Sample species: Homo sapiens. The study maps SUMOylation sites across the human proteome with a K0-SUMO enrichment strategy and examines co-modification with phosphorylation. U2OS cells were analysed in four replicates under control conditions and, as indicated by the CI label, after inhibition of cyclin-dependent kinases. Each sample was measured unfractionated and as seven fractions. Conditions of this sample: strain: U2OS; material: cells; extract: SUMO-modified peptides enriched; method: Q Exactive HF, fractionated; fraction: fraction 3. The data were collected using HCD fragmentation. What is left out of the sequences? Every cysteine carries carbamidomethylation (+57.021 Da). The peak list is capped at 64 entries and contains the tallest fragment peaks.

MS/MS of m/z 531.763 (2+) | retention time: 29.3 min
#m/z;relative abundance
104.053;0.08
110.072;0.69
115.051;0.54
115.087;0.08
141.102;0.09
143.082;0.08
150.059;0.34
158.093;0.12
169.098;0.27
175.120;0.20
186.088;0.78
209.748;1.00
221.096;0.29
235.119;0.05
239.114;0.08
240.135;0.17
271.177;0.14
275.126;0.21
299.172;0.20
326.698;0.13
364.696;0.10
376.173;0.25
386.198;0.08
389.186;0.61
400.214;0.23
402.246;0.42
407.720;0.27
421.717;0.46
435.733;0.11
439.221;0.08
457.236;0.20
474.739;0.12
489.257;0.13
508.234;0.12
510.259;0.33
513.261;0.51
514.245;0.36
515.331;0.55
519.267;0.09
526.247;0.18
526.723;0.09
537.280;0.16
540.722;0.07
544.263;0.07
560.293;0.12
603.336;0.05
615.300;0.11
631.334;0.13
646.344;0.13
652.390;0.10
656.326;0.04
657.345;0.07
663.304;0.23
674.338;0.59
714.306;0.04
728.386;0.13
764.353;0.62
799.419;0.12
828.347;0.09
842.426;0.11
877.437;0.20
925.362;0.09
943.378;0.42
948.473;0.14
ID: [+43.0058]-AALTHHPAAM
ID confidence: 99%
Formula: C45H71N15O13S
Calculated mass: 1061.5076 Da
Intensity explained: 59%
Cleavages seen: 9 of 9
Protein: Cyclic AMP-responsive element-binding protein 5 (CREB5, Q02930)
Residues: 238-247
Protein's organism: Homo sapiens
Fragment ions:
- imm M, 104.053
- imm H, 110.072
- b(1), 115.051
- AA-28 internal, 115.087
- PA-28 internal, 141.102
- AA internal, 143.082
- y(1), 150.059
- a(2), 158.093
- PA internal, 169.098
- b(2), 186.088
- y(2), 221.096
- HP internal, 235.119
- TH internal, 239.114
- PAA internal, 240.135
- a(3), 271.177
- HH internal, 275.126
- b(3), 299.172
- THH internal, 376.173
- b(7)^2+, 386.198
- y(4), 389.186
- b(8)^2+, 421.717
- y(8)^2+, 439.221
- b(9)^2+, 457.236
- y(9)^2+, 474.739
- LTHH internal, 489.257
- b(5)-18, 519.267
- y(5), 526.247
- b(5), 537.280
- a(6), 646.344
- b(6)-18, 656.326
- y(6), 663.304
- b(6), 674.338
- y(7), 764.353
- b(8), 842.426
- y(8), 877.437
- y(9), 948.473